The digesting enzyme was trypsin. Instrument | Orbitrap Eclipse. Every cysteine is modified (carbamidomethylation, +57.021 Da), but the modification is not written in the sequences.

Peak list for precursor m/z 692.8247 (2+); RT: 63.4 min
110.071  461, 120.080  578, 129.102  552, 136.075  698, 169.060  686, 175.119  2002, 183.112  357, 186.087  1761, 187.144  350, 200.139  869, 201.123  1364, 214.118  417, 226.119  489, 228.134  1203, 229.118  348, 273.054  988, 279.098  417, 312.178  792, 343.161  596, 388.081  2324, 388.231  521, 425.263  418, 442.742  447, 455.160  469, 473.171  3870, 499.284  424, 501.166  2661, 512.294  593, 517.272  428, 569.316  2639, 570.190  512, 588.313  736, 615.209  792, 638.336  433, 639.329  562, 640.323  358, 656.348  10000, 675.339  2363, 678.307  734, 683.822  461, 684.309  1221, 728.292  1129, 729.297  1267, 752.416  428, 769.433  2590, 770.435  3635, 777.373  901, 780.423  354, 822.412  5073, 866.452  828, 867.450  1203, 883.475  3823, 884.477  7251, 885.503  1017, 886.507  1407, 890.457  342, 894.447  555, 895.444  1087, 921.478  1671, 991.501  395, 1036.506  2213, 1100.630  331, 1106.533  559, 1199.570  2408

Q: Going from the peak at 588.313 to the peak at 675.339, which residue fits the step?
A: Measured gap 87.026 versus residue mass 87.032: a match to serine (S).

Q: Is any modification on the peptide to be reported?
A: No, none.

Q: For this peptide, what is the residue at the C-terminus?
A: Arginine, written R.

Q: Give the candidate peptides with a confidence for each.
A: {"GQYDVFSAEVGGR": "90%"}

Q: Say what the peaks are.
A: 175.119 (y1 +R), 388.231 (y4 +VGG), 517.272 (y5 +E), 588.313 (y6 +A), 675.339 (y7 +S), 822.412 (y8 +F), 921.478 (y9 +V), 1036.506 (y10 +D), 1199.570 (y11 +Y), 186.087 (b2 +GQ), 169.060 (b2-NH3), 683.822 (p-H2O 2+), 684.309 (p-NH3 2+), 214.118 (VGG internal), 343.161 (EVGG internal), 120.080 (immonium F), 136.075 (immonium Y)

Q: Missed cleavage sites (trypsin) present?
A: Count: 0.

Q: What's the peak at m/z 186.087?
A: The peak at m/z 186.087 belongs to b2, i.e. the first 2 residues (GQ), charge 1+.

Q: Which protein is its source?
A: Uncharacterized protein (TGME49_254300, S8FDG7), residues 1464 to 1476.